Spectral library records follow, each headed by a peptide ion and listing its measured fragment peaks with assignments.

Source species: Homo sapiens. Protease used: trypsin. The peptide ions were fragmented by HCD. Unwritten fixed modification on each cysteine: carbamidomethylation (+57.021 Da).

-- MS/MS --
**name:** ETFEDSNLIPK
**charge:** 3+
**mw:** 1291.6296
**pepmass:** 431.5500
"mass/charge","Relative","assignment"
"120.081","754","immonium F"
"129.102","160","y1-H2O"
"130.086","52","y1-NH3"
"139.086","23",""
"140.071","276",""
"147.113","164","y1"
"158.081","21",""
"167.081","52",""
"168.065","28",""
"185.092","219",""
"186.092","39",""
"187.144","48",""
"195.076","23",""
"199.180","34",""
"203.102","25","a2"
"208.953","40",""
"209.128","23",""
"210.950","27",""
"213.087","119","b2-H2O"
"215.139","24",""
"221.128","80","TF-CO internal"
"226.155","169","y2-H2O"
"244.165","1000","y2"
"249.123","187","TF internal"
"277.118","127","FE internal"
"297.155","30",""
"299.099","42",""
"314.149","53",""
"342.145","53",""
"357.249","176","y3"
"360.155","30","b3-H2O"
"361.026","45",""
"365.109","35",""
"367.234","19",""
"378.681","21",""
"383.118","27",""
"384.188","20",""
"410.128","59",""
"411.116","22",""
"412.182","49",""
"428.138","50",""
"470.333","46","y4"
"478.192","57",""
"480.246","36",""
"490.276","54",""
"496.203","25",""
"523.214","80",""
"524.210","42",""
"525.273","23",""
"541.225","66",""
"575.209","20",""
"591.276","55",""
"609.289","37",""
"646.366","88",""
"654.308","25",""
"688.291","25",""
"692.362","24",""
"747.413","33",""
"768.424","78","y7-H2O"
"786.435","56","y7"
"787.292","28",""
"897.465","43","y8-H2O"
"900.369","20",""
"915.478","27","y8"
Confidence in the match: 99%

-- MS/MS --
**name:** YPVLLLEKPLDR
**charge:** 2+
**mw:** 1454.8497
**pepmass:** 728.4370
"mass/charge","Relative","assignment"
"129.103","40",""
"136.077","179","immonium Y"
"169.135","161","PV-CO internal"
"175.120","431","y1"
"185.166","14","VL-CO internal"
"197.130","244","PV internal"
"199.182","47","LL-CO internal"
"213.161","35","VL internal"
"227.178","76","LL internal"
"233.130","302","a2"
"233.152","14",""
"240.136","18",""
"243.136","14","LE internal"
"261.126","500","b2"
"277.157","17",""
"310.215","400","PVL internal"
"326.173","14","PLD internal"
"326.246","39","VLL internal"
"340.262","18","LLL internal"
"342.185","57","b3-H2O"
"356.222","21","LLE internal"
"360.149","17",""
"360.195","413","b3"
"374.213","21",""
"395.304","72",""
"423.299","248","PVLL internal"
"428.256","16",""
"435.761","52","y7^2+"
"445.284","224","a4"
"473.280","352","b4"
"483.263","34","y4-NH3"
"492.300","101","y8^2+"
"500.287","521","y4"
"508.390","14",""
"536.386","103","PVLLL internal"
"541.343","34",""
"548.844","208","y9^2+"
"558.371","176","a5"
"586.363","227","b5"
"598.381","78","y10^2+"
"598.881","86","y10^2+ 13C"
"610.374","20","y5-H2O"
"628.383","551","y5"
"646.905","551","y11^2+"
"665.426","53","PVLLLE internal"
"671.454","55","a6"
"699.450","110","b6"
"719.436","74","precursor-H2O^2+"
"719.932","95","precursor-H2O^2+ 13C"
"739.416","71","y6-H2O"
"740.410","17",""
"757.425","726","y6"
"800.495","15","a7"
"828.491","80","b7"
"853.479","31","y7-NH3"
"870.510","1000","y7"
"922.563","35",""
"956.584","56","b8"
"966.576","31","y8-NH3"
"983.596","866","y8"
"1096.682","571","y9"
"1195.750","341","y10"
"1281.750","76","b11"
"1292.805","20","y11"
Confidence in the match: 99%

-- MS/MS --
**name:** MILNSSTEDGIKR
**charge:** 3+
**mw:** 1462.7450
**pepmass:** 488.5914
"mass/charge","Relative","assignment"
"110.072","43",""
"120.082","14",""
"129.103","13",""
"136.076","44",""
"172.116","248",""
"174.088","32","NS-CO internal"
"175.119","112","y1"
"183.114","52",""
"199.181","55","IL-CO internal"
"200.139","25","y3-NH3^2+"
"202.083","60","NS internal"
"211.109","50",""
"217.138","1000","a2"
"219.133","27",""
"227.176","30","IL internal"
"228.135","136","LN internal"
"237.164","25","y4^2+"
"239.162","24",""
"245.133","231","b2"
"272.971","67",""
"303.215","48","y2"
"315.167","43","LNS internal"
"357.178","56",""
"357.672","42",""
"384.189","14",""
"409.723","35","y7^2+"
"453.238","62","y8^2+"
"473.321","152","y4"
"479.249","29",""
"481.686","14",""
"484.269","70",""
"484.519","142",""
"484.770","106",""
"496.756","208","y9^2+"
"527.746","25",""
"530.635","27",""
"535.770","31",""
"536.268","42",""
"538.228","25",""
"538.729","26",""
"544.774","49","y10-H2O^2+"
"545.268","95","y10-NH3^2+"
"545.762","59",""
"553.778","328","y10^2+"
"559.268","27",""
"559.764","28",""
"561.249","25",""
"588.348","125","y5"
"592.807","40",""
"593.299","63",""
"601.316","58","y11-H2O^2+"
"601.808","109","y11-NH3^2+"
"610.320","502","y11^2+"
"611.350","159",""
"611.860","105",""
"666.863","73","y12^2+"
"667.368","77","y12^2+ 13C"
"687.320","13",""
"717.393","157","y6"
"818.439","197","y7"
"905.473","163","y8"
"992.503","249","y9"
"1106.543","101","y10"
"1117.520","28",""
Confidence in the match: 99%